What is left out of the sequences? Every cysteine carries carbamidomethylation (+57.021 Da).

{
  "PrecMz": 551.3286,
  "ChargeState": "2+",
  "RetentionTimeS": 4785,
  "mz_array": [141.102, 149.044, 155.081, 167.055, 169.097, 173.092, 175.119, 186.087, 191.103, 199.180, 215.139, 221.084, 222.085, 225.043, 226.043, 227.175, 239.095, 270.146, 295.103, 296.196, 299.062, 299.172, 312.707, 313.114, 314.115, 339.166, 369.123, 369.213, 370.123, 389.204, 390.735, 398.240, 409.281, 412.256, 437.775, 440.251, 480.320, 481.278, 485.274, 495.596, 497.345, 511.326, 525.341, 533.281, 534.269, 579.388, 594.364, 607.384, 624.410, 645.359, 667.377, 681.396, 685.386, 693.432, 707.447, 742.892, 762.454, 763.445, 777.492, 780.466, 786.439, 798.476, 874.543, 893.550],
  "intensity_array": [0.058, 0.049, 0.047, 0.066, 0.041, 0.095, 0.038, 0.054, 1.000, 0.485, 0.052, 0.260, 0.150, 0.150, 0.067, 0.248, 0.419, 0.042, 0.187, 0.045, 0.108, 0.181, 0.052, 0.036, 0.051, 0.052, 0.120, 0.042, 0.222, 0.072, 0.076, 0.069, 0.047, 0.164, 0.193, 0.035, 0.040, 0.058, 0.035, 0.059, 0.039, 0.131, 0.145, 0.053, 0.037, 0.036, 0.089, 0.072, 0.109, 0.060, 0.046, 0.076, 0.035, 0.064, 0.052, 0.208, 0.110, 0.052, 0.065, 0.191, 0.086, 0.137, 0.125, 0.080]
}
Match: LIGQIVSSITA [99%]
Modifications: none
Calculated mass: 1100.6441 Da
Matched intensity: 43%
Bond coverage: 6 of 10
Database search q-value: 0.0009
Precursor neutral mass: 1100.643 Da
Peak assignments: 191.103 y2, 227.175 b2, 412.256 b4, 525.341 b5, 624.410 b6, 798.476 b8, 173.092 y2-H2O, 607.384 b6-NH3, 693.432 b7-H2O, 780.466 b8-H2O, 893.550 b9-H2O, 199.180 a2, 497.345 a5, 299.172 internal IGQ, 389.204 internal SSIT, 398.240 internal GQIV

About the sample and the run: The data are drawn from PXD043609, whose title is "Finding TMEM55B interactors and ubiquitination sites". The sample was taken from Homo sapiens. Sample conditions: strain: U2OS; material: cells; genotype: overexpression of TMEM55B-GFP; extract: GFP immunoprecipitation, gel bands. Digest: trypsin. The fragmentation method was HCD, and the measurements were made on Orbitrap Fusion Lumos.